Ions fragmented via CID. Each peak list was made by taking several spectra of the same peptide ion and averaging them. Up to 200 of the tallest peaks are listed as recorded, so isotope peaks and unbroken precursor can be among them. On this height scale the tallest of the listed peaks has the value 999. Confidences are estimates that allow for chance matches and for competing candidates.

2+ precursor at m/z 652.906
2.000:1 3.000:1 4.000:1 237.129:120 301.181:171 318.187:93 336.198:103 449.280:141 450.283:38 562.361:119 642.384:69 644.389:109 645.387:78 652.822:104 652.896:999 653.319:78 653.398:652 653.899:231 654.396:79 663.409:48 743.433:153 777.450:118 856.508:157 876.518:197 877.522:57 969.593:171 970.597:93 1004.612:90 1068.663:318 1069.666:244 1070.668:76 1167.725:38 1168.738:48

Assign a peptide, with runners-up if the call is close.
1. HVVLITNVKPGK (confidence 99%)

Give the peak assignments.
ion	m/z
b2	237.13
y3	301.18
b3-H2O	318.19
b3	336.20
b4	449.28
b4+i	450.28
b5	562.36
y6	642.38
p-NH3(2+)	644.39
p(2+)	652.90
p(2+)+i	653.40
p(2+)+2i	653.90
p(2+)+3i	654.40
b6	663.41
y7	743.43
b7	777.45
y8	856.51
b8	876.52
b8+i	877.52
y9	969.59
y9+i	970.60
b9	1004.61
y10	1068.66
y10+i	1069.67
y10+2i	1070.67
y11	1167.73
y11+i	1168.74